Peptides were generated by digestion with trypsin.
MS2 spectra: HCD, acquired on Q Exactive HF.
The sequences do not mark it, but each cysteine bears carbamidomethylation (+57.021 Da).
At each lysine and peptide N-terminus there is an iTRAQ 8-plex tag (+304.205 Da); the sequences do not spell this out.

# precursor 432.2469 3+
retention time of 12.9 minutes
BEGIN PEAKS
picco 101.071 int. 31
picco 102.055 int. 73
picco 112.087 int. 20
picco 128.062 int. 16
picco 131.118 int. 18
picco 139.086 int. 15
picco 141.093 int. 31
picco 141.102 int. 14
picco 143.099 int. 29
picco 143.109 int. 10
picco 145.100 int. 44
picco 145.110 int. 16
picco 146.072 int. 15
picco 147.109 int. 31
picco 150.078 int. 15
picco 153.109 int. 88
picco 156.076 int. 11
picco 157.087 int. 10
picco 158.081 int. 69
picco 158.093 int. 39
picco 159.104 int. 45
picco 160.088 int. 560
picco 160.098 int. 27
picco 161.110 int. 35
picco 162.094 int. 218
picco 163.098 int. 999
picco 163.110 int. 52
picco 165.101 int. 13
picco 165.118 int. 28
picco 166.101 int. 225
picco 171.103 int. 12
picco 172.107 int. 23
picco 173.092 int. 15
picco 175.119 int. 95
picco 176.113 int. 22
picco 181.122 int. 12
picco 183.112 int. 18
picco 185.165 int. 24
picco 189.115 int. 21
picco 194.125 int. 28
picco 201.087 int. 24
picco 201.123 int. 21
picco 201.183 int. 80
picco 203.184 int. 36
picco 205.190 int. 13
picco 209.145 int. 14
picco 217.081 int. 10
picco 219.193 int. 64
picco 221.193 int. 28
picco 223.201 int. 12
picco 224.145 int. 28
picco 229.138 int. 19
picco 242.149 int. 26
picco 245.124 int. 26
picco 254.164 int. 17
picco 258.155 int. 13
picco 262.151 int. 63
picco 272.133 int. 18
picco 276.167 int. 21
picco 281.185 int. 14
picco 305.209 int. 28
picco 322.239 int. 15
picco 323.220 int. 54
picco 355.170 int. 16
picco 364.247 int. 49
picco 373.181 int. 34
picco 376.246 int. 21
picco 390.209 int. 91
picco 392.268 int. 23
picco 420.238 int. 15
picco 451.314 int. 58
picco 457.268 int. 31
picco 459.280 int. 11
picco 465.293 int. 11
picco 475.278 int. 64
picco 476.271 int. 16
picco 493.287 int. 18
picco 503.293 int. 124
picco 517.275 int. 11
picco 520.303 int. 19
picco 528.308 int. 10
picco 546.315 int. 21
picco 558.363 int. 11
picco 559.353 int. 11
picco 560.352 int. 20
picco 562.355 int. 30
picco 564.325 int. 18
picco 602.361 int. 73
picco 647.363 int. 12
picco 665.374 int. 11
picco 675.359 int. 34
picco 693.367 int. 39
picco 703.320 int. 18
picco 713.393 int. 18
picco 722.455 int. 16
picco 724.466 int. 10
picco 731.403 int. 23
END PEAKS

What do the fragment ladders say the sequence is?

Converting the precursor at m/z 432.2469 (3+) to neutral mass gives 1293.719 Da.

Take water plus a proton (19.018) as the start and read the y series from the C-terminus:
y1 175.119: +156.101 = R
y2 262.151: +87.032 = S
y3 390.209: +128.058 = Q
y4 503.293: +113.084 = L/I
y5 602.361: +99.068 = V
y6 731.403: +129.042 = E
Remaining mass between the last y ion and MH+: 563.32 = possibly C(+57.02) + V, or M + Q, after taking off the terminal +304.21

b ladder from the N-terminus, baseline proton = 1.007:
b2 493.287: +492.280 = possibly G + M, or S + T, after taking off the terminal +304.21
b3 564.325: +71.038 = A
b4 693.367: +129.042 = E

Putting the steps together: [gap 492.280]AEVLQSR. This is not a full sequence. Read L as L or I.

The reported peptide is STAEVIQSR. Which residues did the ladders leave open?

492.280: [+304.2054]-ST, 492.285 by calculation
The whole peptide comes to 1293.720 Da, against 1293.719 measured.

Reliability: 0.99
Peaks accounted for: 101.071: immonium Q, 102.055: immonium E, 112.087: immonium R-NH3, 158.093: y1-NH3, 175.119: y1, 245.124: y2-NH3, 262.151: y2, 364.247: a1, 373.181: y3-NH3, 390.209: y3, 465.293: a2, 475.278: b2-H2O, 493.287: b2, 503.293: y4, 546.315: b3-H2O, 564.325: b3, 602.361: y5, 665.374: a4, 675.359: b4-H2O, 693.367: b4, 713.393: y6-H2O, 731.403: y6